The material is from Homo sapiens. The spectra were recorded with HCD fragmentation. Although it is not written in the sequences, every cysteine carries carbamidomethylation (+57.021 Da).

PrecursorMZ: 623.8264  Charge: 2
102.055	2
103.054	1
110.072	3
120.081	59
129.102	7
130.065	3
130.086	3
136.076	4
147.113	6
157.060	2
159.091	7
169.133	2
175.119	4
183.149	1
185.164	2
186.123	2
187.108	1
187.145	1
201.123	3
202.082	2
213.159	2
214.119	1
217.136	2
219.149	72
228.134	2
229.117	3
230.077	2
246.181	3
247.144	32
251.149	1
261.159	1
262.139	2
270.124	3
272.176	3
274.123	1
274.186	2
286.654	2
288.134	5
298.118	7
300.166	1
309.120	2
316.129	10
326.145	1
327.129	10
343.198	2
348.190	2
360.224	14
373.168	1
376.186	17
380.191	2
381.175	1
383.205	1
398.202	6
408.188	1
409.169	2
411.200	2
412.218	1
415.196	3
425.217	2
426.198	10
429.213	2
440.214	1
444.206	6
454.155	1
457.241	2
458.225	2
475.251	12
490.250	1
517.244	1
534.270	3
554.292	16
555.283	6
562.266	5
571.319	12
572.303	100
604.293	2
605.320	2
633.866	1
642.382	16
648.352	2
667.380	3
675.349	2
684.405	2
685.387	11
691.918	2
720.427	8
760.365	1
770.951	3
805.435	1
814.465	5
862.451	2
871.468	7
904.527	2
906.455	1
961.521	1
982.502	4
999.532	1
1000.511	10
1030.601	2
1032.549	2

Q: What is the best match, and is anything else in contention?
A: FVEWIPN[+0.9840]NVK (prob. 95%)

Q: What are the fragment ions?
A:
| m/z | ion |
|---|---|
| 102.06 | E immonium |
| 120.08 | F immonium |
| 129.10 | y_1-H2O |
| 130.09 | y_1-NH3 |
| 147.11 | y_1 |
| 159.09 | W immonium |
| 186.12 | internal NV-CO |
| 201.12 | internal VE-CO |
| 202.08 | internal N[+0.9840]N-CO |
| 214.12 | internal NV |
| 219.15 | a_2 |
| 229.12 | internal VE |
| 230.08 | internal N[+0.9840]N |
| 246.18 | y_2 |
| 247.14 | b_2 |
| 286.65 | y_5++ |
| 288.13 | internal EW-CO |
| 298.12 | internal EW-H2O |
| 316.13 | internal EW |
| 327.13 | internal PN[+0.9840]N |
| 343.20 | y_6++ |
| 348.19 | a_3 |
| 360.22 | y_3 |
| 376.19 | b_3 |
| 411.20 | internal EWI-H2O |
| 415.20 | internal VEW |
| 426.20 | internal PN[+0.9840]NV |
| 429.21 | internal EWI |
| 440.21 | internal IPN[+0.9840]N |
| 457.24 | y_4-H2O |
| 458.23 | y_4-NH3 |
| 475.25 | y_4 |
| 534.27 | a_4 |
| 562.27 | b_4 |
| 572.30 | y_5 |
| 675.35 | b_5 |
| 685.39 | y_6 |
| 871.47 | y_7 |
| 982.50 | y_8-H2O |
| 1000.51 | y_8 |

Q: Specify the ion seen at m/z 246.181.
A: Peak m/z 246.181 -> y_2: the last 2 residues (VK), charge 1+.

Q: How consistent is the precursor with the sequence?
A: The calculated m/z comes out at 623.8270, for an error of -0.9 ppm.

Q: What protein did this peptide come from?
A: Tubulin beta-3 chain (TUBB3, Q13509), residues 341 to 350 (other genes whose proteins hold it: 7).